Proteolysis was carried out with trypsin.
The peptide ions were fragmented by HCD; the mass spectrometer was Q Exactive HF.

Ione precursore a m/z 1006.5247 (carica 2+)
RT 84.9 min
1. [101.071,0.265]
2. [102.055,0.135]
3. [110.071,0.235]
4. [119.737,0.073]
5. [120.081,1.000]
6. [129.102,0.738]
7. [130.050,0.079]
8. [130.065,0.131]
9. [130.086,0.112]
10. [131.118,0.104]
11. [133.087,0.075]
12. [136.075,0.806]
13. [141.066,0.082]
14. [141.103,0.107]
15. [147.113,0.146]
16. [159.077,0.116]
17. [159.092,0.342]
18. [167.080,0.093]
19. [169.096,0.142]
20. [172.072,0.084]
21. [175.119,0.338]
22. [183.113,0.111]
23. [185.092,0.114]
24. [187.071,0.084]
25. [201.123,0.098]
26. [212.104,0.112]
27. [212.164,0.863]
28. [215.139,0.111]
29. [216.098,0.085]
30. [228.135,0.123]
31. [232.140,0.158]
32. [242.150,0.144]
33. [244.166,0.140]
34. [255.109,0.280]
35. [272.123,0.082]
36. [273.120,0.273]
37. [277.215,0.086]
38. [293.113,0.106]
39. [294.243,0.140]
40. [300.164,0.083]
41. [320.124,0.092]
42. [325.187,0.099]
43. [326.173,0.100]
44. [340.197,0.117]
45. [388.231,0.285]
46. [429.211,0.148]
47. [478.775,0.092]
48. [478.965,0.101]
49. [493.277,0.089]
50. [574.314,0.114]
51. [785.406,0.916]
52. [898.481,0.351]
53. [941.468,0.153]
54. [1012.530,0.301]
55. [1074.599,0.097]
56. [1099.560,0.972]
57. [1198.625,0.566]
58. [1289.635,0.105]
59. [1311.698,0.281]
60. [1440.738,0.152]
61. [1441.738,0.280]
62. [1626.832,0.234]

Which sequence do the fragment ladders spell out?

The precursor appears at m/z 1006.5247 with charge 2+; its neutral mass is 2011.035 Da.

y ladder as read from the C-terminus, with water plus a proton (19.018) as the base:
y1 175.119: +156.101 = R
y2 232.140: +57.021 = G
y? 388.231: +156.091 = perhaps R, or G + V (order unknown)
y? 574.314: +186.083 = W
y? 785.406: +211.092 = perhaps N + P (order unknown)
y? 898.481: +113.075 = L/I
y? 1012.530: +114.049 = N
y? 1099.560: +87.030 = S
y? 1198.625: +99.065 = V
y? 1311.698: +113.073 = L/I
y? 1440.738: +129.040 = E
y? 1626.832: +186.094 = W
How far from the last y ion to MH+? 385.21 = a gap (residues unknown)

b ions: N-terminus first, starting mass one proton (1.007):
b2 172.072: +171.065 = perhaps G + N (order unknown)
b3 273.120: +101.048 = T

b 273.120 plus y 1626.832 differs from the neutral mass plus two protons by 113.10 = L/I

These steps get as far as [gap 171.065]TLWELVSNL[gap 211.092]W[gap 156.091]GR, leaving the gaps open. L is written for L/I.

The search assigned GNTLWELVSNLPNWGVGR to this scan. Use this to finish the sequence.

GN accounts for the 171.065 gap (calc. 171.064).
PN accounts for the 211.092 gap (calc. 211.096).
GV accounts for the 156.091 gap (calc. 156.090).
Total: 2011.028 Da calculated, 2011.035 Da from the precursor.

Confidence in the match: near certain
Annotated peaks: y1 +R (175.119) | y2 +G (232.140) | y4 +GV (388.231) | y5 +W (574.314) | y7 +PN (785.406) | y8 +L (898.481) | y9 +N (1012.530) | y10 +S (1099.560) | y11 +V (1198.625) | y12 +L (1311.698) | y13 +E (1440.738) | y14 +W (1626.832) | b2 +GN (172.072) | b3 +T (273.120) | b3-H2O (255.109) | int. PN (212.104) | int. TL (215.139) | int. NT (216.098) | int. NL (228.135) | int. NLP (325.187) | int. LWE (429.211) | imm(E) (102.055) | imm(W) (159.092)